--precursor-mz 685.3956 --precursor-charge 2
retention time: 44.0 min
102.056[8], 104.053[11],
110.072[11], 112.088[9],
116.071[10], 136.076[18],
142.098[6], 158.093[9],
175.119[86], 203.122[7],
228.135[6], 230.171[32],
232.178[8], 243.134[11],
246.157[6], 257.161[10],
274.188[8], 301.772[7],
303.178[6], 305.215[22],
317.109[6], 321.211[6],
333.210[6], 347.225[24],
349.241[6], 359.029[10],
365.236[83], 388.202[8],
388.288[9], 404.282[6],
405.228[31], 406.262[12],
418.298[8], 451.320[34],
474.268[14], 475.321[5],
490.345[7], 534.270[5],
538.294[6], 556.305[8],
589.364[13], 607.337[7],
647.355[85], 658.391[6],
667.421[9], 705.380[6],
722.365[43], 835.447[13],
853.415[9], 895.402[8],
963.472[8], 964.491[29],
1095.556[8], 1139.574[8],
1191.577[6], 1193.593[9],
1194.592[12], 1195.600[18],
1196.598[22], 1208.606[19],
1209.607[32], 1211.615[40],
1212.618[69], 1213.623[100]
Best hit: [TMTpro]-IGDDVDK[TMTpro]
Reliability: 0.65
Alternative assignments: another sequence or form 0.35
Fragment annotation:
102.056[8] [unassigned], 104.053[11] [unassigned],
110.072[11] [unassigned], 112.088[9] [unassigned],
116.071[10] [unassigned], 136.076[18] [unassigned],
142.098[6] [unassigned], 158.093[9] [unassigned],
175.119[86] [unassigned], 203.122[7] [unassigned],
228.135[6] [unassigned], 230.171[32] [unassigned],
232.178[8] [unassigned], 243.134[11] [unassigned],
246.157[6] [unassigned], 257.161[10] [unassigned],
274.188[8] [unassigned], 301.772[7] [unassigned],
303.178[6] [unassigned], 305.215[22] [whole tag],
317.109[6] [unassigned], 321.211[6] [unassigned],
333.210[6] [unassigned], 347.225[24] [unassigned],
349.241[6] [unassigned], 359.029[10] [unassigned],
365.236[83] [unassigned], 388.202[8] [unassigned],
388.288[9] [unassigned], 404.282[6] [unassigned],
405.228[31] [unassigned], 406.262[12] [unassigned],
418.298[8] [b1], 451.320[34] [y1],
474.268[14] [unassigned], 475.321[5] [b2],
490.345[7] [unassigned], 534.270[5] [unassigned],
538.294[6] [unassigned], 556.305[8] [unassigned],
589.364[13] [unassigned], 607.337[7] [unassigned],
647.355[85] [unassigned], 658.391[6] [unassigned],
667.421[9] [unassigned], 705.380[6] [b4],
722.365[43] [unassigned], 835.447[13] [unassigned],
853.415[9] [unassigned], 895.402[8] [unassigned],
963.472[8] [unassigned], 964.491[29] [unassigned],
1095.556[8] [unassigned], 1139.574[8] [unassigned],
1191.577[6] [unassigned], 1193.593[9] [unassigned],
1194.592[12] [unassigned], 1195.600[18] [unassigned],
1196.598[22] [unassigned], 1208.606[19] [unassigned],
1209.607[32] [unassigned], 1211.615[40] [unassigned],
1212.618[69] [unassigned], 1213.623[100] [unassigned]
Likely interfering peptide: [TMTpro]-TSNDLEMVR/2 at m/z 684.86, with 175.119 y1, 274.188 y2, 405.228 y3, 534.270 y4, 607.337 b3, 647.355 y5, 722.365 b4, 835.447 b5, 964.491 b6, 1194.592 b8

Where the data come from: Derived from Arabidopsis thaliana. Nine-day-old seedlings were lysed in SDT buffer, digested with trypsin by FASP, and 100 µg peptides per sample were TMT-labelled. The pooled peptides were fractionated and analysed by LC-MS/MS on a Q Exactive HF. Recorded for this sample: material: seedlings; medium: MS solid medium. Digestion of the proteins employed trypsin. Spectra were recorded on Q Exactive HF using HCD fragmentation.